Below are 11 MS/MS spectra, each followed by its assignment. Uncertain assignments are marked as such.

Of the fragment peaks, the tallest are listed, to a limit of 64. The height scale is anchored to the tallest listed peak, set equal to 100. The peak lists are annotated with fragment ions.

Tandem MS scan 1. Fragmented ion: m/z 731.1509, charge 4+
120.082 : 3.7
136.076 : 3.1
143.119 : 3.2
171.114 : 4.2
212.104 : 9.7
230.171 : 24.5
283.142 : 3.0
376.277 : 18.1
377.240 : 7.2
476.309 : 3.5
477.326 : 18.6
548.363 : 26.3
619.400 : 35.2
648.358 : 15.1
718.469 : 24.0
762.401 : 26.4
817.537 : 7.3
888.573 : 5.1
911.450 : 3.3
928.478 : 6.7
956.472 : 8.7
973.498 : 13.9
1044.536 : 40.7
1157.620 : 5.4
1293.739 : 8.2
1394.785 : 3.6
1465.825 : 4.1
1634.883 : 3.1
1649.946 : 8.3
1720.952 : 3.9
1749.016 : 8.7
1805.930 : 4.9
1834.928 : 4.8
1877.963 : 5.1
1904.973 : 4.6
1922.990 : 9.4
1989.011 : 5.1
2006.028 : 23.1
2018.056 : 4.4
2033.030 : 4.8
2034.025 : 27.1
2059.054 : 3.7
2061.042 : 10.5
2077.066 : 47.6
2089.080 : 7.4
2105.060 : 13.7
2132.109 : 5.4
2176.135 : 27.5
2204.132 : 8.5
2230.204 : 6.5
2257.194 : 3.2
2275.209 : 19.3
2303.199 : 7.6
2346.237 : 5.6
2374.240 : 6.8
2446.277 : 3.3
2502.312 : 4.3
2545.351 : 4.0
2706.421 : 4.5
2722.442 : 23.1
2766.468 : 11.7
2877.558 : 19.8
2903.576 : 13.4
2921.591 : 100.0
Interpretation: none found

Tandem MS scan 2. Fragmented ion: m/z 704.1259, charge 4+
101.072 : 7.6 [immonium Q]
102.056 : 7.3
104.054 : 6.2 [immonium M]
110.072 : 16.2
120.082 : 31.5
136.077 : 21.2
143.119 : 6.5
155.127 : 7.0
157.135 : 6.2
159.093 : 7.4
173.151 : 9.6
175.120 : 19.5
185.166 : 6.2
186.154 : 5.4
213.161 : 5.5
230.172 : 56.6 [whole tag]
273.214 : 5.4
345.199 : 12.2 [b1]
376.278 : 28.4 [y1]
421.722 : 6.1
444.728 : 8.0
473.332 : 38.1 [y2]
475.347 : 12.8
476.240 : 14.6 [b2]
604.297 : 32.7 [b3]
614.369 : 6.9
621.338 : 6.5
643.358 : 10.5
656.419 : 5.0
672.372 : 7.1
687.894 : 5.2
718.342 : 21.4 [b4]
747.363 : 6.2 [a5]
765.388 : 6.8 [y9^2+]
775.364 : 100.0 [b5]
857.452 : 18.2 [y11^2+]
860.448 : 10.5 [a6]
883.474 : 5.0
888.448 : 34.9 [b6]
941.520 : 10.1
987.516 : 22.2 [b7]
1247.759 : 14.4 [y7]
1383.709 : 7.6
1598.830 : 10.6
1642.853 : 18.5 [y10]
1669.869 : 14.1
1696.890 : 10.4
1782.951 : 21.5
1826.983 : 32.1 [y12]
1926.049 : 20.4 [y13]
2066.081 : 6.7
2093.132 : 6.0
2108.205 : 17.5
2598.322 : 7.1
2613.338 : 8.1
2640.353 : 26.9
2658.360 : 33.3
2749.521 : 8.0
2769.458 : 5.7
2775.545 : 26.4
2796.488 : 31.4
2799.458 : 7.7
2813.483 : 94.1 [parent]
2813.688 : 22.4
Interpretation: [+229.1629]-DMQNGIVLAIEDMNATK[+229.1629]PK[+229.1629] and a calcium ion in place of two protons (+37.947 Da), position not fixed by the fragments (very likely, 90%)
Protein: ABC-type transporter, periplasmic component: HAAT family (H16_A3630, Q0K5N4)

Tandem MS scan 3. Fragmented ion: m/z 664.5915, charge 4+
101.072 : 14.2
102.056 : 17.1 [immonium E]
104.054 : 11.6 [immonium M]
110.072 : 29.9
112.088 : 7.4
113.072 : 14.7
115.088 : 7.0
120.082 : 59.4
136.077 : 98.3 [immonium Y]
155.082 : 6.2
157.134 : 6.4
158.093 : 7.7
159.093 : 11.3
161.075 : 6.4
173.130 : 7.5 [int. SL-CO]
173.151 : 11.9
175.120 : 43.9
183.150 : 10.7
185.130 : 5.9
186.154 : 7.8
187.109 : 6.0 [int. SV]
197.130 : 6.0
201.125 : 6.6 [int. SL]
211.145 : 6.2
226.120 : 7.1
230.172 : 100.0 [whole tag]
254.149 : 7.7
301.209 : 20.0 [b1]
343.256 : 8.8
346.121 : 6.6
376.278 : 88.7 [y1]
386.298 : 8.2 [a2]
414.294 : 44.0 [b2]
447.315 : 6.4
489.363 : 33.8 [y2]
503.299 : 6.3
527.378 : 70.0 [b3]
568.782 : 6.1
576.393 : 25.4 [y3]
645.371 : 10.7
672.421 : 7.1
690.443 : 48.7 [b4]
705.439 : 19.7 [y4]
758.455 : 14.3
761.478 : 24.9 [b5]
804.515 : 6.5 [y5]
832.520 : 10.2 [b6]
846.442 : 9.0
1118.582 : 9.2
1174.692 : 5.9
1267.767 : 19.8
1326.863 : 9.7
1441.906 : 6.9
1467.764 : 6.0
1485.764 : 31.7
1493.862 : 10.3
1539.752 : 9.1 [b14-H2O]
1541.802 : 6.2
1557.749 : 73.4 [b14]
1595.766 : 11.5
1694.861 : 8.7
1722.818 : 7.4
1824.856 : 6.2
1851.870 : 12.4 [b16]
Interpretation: [+229.1629]-AIIYAATGNGSVGDYMVESLK[+229.1629] with a calcium ion in place of two protons (+37.947 Da) (unlocalised) (very likely, 90%)
Protein: Asparaginase (ansA, Q0KAG0)

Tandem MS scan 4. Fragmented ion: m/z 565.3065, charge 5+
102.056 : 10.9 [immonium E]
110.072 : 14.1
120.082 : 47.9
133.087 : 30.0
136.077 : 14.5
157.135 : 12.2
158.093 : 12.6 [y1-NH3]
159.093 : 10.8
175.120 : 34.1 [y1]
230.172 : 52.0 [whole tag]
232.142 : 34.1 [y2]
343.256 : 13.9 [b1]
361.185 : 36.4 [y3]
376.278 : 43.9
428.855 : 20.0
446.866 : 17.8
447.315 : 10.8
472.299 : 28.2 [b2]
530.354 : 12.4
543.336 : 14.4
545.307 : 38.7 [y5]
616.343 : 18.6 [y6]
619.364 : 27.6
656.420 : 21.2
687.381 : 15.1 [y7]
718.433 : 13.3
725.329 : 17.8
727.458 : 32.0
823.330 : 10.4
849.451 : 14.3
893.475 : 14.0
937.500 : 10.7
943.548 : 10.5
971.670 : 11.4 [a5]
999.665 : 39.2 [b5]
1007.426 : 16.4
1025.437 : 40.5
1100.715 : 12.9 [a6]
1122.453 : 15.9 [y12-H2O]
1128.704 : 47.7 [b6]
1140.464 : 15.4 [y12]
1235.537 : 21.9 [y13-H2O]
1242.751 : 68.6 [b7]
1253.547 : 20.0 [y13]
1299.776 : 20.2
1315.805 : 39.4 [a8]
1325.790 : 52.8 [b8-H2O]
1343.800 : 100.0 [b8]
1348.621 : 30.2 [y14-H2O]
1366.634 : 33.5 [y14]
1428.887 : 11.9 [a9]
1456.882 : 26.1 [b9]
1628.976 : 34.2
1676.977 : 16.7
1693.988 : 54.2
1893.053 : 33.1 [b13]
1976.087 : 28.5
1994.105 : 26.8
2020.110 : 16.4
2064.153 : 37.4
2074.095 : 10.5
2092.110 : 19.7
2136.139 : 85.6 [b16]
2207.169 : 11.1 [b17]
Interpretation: [+229.1629]-IEIGK[+229.1629]ENTIIIDGAGDAAAIEGR, carrying a potassium ion in place of a proton (+37.956 Da) at an undetermined site (very likely, 90%)
Protein: Chaperonin GroEL (groEL, Q0KDR7)

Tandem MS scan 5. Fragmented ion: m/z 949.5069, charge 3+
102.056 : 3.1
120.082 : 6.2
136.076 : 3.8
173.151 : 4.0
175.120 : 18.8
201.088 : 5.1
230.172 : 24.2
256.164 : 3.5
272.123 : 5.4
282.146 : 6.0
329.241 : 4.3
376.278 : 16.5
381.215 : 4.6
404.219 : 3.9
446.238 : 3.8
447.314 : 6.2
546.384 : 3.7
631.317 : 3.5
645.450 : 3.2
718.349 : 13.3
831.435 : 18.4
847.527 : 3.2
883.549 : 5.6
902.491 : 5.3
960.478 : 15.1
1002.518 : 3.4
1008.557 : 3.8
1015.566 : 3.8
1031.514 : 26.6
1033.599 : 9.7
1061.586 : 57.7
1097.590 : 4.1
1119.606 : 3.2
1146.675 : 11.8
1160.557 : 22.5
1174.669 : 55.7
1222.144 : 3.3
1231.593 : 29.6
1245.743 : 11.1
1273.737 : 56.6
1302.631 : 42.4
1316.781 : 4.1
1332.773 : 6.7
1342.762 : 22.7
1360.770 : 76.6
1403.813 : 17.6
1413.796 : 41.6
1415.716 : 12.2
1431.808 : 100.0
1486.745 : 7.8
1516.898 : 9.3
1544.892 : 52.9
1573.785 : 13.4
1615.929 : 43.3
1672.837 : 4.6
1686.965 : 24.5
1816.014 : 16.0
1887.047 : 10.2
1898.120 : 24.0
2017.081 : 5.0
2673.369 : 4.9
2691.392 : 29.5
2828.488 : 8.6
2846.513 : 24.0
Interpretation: no reliable match

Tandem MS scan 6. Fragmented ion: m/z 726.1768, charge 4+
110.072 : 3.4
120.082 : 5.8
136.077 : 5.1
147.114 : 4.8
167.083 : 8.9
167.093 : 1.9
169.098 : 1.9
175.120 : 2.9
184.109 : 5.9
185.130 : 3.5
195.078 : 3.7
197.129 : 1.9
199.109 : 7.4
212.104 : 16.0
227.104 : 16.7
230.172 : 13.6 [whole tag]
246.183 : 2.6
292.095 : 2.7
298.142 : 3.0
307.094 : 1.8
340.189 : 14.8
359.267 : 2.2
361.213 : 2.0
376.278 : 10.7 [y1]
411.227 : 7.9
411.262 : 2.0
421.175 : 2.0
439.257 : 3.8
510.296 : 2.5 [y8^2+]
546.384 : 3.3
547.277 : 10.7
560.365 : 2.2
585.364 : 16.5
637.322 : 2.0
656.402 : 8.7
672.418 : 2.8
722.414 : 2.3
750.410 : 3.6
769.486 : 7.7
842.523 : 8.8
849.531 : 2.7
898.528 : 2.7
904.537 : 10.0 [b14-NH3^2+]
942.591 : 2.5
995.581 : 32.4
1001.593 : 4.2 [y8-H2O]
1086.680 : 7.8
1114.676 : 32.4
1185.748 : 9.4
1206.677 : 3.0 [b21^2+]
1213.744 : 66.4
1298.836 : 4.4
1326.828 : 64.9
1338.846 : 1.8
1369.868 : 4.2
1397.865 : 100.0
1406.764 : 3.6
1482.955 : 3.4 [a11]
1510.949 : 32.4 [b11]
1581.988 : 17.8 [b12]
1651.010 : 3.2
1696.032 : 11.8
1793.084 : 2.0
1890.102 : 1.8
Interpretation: [+229.1629]-AK[+229.1629]ADLAGRIVGAQDGSSAVDAIK[+229.1629] via the M+1 peak (long shot, 25%) or [+229.1629]-AAGRIATLQTLGGSGALRVGADFLK[+229.1629] (long shot, 5%) or other (likely, 70%)
Another sequence also explains some of the peaks.

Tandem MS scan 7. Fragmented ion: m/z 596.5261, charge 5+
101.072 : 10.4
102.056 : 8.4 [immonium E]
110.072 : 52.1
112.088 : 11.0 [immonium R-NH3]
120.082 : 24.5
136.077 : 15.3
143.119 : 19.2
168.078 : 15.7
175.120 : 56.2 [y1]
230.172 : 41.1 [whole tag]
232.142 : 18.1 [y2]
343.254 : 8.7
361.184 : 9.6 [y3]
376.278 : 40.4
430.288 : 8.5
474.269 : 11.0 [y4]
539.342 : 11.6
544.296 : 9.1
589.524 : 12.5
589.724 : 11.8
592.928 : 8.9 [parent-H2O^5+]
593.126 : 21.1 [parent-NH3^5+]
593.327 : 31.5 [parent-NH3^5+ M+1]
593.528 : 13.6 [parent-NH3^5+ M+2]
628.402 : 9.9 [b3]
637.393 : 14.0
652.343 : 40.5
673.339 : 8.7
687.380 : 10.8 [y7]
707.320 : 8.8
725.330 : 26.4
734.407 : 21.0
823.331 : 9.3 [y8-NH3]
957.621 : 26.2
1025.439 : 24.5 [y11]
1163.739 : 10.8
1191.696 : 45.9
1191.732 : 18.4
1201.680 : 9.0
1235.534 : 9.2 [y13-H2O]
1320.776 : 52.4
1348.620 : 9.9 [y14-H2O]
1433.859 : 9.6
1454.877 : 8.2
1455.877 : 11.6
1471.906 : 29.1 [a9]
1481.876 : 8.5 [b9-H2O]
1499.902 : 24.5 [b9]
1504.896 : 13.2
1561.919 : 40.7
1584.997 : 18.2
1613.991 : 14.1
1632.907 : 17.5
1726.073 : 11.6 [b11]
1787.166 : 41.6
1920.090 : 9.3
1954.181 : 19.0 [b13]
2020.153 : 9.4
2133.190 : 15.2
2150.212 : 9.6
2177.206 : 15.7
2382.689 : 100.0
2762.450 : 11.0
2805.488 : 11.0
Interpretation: [+229.1629]-RIEIGK[+229.1629]ENTIIIDGAGDAAAIEGR and a calcium ion in place of two protons (+37.947 Da), position not fixed by the fragments (toss-up, 40%) or other (toss-up, 60%)

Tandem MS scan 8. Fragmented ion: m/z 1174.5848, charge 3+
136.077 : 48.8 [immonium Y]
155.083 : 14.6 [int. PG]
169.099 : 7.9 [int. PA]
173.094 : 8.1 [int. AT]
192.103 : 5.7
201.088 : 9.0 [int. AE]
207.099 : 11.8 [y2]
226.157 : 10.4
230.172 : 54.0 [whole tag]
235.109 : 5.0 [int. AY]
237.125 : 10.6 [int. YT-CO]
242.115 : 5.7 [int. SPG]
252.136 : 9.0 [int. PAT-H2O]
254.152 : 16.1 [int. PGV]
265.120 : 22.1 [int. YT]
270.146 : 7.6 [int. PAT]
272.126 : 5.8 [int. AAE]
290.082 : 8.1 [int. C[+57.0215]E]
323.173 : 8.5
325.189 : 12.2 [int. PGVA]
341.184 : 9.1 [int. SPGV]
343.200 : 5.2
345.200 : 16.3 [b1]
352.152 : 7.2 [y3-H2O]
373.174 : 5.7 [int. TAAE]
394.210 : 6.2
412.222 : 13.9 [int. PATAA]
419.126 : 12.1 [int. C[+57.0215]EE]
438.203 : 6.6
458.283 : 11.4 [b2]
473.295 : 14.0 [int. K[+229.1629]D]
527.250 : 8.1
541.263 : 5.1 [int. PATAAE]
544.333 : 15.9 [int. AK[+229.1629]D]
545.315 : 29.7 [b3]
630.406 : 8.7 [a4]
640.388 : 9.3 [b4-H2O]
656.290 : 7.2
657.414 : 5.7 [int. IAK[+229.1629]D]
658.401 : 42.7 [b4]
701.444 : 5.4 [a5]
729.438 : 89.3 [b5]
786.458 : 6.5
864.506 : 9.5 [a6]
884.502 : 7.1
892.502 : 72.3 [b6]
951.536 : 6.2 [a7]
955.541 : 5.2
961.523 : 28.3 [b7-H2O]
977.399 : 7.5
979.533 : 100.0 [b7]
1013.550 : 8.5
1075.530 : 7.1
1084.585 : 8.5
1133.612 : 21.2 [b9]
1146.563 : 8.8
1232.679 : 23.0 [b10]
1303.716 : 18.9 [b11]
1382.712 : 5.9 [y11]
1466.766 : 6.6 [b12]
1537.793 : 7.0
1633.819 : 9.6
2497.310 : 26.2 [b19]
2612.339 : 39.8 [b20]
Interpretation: [+229.1629]-DLSLAYSPGVAYAC[+57.0215]EEIAK[+229.1629]DPATAAEYTS (near certain, 99%)
Protein: Malic enzyme (NADP) (maeB, Q0KCX7)

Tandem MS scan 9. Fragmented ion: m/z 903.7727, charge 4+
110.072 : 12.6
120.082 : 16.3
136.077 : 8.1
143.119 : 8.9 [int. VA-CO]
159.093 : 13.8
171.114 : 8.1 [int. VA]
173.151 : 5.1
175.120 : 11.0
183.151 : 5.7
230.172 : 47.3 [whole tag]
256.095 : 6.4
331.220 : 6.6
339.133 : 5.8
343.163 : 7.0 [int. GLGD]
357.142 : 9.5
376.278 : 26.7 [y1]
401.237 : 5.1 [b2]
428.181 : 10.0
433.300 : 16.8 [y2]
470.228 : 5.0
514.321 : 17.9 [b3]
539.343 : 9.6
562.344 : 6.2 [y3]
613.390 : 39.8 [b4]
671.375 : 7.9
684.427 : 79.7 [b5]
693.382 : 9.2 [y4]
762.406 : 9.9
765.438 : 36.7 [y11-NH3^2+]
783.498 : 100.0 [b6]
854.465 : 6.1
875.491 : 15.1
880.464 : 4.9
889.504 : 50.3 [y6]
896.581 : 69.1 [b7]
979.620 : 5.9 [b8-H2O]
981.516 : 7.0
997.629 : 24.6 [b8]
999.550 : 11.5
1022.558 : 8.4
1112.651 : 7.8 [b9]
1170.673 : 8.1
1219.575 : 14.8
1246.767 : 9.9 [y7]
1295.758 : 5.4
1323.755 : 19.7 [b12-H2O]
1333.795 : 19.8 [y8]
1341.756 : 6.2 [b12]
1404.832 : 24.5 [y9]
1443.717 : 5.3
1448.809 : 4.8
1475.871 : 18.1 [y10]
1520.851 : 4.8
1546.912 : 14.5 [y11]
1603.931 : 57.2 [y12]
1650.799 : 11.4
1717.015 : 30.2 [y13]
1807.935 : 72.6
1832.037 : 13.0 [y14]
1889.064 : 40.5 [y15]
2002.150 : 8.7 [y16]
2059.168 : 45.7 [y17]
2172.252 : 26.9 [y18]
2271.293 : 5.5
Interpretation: [+229.1629]-GNLVAVITN[+0.9840]GTAVLGLGDIGAAASK[+229.1629]PVMEGK[+229.1629] (near certain, 98%)
Protein: Malic enzyme (NAD-binding) (maeA, Q0K6Z3)

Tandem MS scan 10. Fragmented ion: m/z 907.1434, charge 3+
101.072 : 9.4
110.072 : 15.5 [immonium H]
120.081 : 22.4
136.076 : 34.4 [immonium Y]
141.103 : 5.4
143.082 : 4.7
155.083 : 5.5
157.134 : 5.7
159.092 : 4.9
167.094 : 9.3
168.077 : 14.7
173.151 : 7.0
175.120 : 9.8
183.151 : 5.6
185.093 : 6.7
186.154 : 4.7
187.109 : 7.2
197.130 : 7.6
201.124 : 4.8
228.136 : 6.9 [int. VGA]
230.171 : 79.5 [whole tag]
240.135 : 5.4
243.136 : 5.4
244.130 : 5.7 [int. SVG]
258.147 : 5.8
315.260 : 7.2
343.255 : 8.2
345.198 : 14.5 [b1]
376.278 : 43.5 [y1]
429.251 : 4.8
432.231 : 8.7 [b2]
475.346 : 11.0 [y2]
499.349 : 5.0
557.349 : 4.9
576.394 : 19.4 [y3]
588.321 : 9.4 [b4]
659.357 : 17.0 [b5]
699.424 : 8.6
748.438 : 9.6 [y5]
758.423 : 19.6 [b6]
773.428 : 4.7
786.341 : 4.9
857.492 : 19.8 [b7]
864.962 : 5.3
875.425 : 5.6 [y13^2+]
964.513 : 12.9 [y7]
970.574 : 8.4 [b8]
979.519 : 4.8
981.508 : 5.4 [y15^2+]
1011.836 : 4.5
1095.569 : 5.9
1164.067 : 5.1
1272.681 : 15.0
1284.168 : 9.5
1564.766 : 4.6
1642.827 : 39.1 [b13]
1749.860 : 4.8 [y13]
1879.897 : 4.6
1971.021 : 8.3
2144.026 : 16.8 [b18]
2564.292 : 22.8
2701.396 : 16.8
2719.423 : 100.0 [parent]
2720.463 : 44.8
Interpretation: [+229.1629]-DSVGAVVLGEYEH[+57.0215]ISEGDTVK[+229.1629] (likely, 70%) or other (long shot, 30%)

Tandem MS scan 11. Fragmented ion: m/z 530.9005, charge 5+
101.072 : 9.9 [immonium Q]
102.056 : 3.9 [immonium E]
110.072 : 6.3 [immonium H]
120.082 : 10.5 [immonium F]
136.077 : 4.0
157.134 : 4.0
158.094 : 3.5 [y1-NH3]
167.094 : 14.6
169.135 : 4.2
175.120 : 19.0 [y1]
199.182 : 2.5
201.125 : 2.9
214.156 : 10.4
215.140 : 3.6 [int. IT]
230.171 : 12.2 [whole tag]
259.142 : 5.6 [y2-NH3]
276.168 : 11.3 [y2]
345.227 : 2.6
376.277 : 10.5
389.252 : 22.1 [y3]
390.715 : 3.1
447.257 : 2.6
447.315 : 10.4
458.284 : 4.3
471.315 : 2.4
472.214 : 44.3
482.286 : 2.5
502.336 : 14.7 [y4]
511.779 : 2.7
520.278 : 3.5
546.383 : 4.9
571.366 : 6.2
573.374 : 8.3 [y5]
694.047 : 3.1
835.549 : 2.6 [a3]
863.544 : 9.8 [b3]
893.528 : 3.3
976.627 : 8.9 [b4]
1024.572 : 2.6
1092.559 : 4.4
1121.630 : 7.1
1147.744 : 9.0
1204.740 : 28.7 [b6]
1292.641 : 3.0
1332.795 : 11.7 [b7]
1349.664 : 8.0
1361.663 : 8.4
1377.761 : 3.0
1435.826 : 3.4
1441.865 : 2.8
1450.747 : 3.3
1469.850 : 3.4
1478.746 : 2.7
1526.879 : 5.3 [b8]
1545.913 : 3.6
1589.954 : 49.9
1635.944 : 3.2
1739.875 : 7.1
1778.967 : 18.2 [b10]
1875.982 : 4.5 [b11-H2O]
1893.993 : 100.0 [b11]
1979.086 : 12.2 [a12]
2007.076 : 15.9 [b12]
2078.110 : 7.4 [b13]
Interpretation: [+229.1629]-FK[+229.1629]ELLDQH[+57.0215]HDDLAALITR (toss-up, 40%) or [+229.1629]-FK[+229.1629]ELLDQHH[+57.0215]DDLAALITR (long shot, 30%) or other (long shot, 30%)
The peaks do not settle the modification site.

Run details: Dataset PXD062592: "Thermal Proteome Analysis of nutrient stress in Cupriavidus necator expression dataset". Taxon: Cupriavidus necator H16. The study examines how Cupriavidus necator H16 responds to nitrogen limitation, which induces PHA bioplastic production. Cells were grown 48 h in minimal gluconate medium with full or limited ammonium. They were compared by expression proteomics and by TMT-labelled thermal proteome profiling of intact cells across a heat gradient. The proteins had been digested by trypsin. Spectrometer: Q Exactive. Fragment m/z values are singly charged equivalents where a charge could be assigned, and as recorded otherwise.